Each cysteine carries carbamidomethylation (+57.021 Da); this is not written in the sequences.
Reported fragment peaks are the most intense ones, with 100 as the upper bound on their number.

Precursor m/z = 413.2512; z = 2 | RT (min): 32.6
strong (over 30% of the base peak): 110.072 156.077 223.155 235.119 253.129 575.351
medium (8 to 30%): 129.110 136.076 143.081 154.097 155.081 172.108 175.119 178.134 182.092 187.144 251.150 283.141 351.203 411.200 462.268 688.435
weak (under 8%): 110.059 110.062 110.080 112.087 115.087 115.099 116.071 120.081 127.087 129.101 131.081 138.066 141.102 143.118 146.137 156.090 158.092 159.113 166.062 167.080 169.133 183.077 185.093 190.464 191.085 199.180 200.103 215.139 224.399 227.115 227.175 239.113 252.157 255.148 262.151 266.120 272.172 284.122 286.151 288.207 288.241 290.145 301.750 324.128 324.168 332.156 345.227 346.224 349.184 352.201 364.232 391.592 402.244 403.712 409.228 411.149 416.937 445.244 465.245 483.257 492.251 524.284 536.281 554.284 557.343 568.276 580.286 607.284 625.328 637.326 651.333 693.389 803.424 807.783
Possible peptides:
  HLILSSR (99%)
Modifications: none
Calculated monoisotopic mass: 824.4868 Da
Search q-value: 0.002
Observed mass: 824.488 Da
Peptide ends: one end was not made by the enzyme
Fragment assignments: 175.119 [y1], 262.151 [y2], 349.184 [y3], 462.268 [y4], 575.351 [y5], 688.435 [y6], 251.150 [b2], 364.232 [b3], 158.092 [y1-NH3], 332.156 [y3-NH3], 445.244 [y4-NH3], 557.343 [y5-H2O], 346.224 [b3-H2O], 223.155 [a2], 110.072 [Imm-H], 112.087 [Imm-R-NH3]

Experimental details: The sample was prepared from Homo sapiens. Experimental condition: material: brain tissue, entorhinal cortex; clinical group: Alzheimer's disease (Braak stage III-IV); extract: NAS-d3 chemical acetylation, unenriched peptides (global proteome and acetylome). The protease here was trypsin. These are HCD spectra acquired on Q Exactive HF.